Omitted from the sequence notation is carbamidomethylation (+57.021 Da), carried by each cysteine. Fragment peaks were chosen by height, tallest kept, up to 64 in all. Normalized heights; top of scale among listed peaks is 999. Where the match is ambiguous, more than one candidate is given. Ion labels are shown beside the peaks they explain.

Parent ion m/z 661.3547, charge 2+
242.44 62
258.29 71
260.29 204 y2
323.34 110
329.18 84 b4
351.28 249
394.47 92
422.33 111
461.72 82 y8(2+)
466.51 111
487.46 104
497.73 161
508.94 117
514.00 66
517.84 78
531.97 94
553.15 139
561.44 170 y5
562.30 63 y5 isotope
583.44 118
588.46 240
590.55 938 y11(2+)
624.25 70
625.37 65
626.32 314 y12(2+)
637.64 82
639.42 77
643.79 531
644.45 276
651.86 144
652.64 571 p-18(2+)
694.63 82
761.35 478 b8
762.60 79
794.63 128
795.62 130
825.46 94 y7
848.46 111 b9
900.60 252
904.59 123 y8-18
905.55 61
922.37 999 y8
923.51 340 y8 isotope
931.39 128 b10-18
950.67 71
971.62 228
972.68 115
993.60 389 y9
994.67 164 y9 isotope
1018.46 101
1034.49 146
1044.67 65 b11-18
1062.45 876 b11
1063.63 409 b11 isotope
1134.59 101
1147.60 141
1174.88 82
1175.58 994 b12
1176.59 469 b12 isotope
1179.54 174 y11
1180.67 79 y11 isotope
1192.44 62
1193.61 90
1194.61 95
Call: AAGEAPIESTILK with a sodium ion in place of a proton (+21.982 Da) (unlocalised) (confidence 0.90)
From protein: Glyoxal oxidase (M408DRAFT_73415, A0A0C2WIC0); Location: 197-209; Taxon: Serendipita vermifera; Neutral mass: 1320.695 Da

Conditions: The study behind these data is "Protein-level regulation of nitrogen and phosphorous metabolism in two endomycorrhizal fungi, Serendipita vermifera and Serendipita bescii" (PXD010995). Sample: Serendipita vermifera MAFF 305830. Recorded for this sample: method: 2D LC-MS/MS, LTQ Orbitrap. Digestion was done with trypsin. Expect fragment mass errors of up to 0.5 m/z.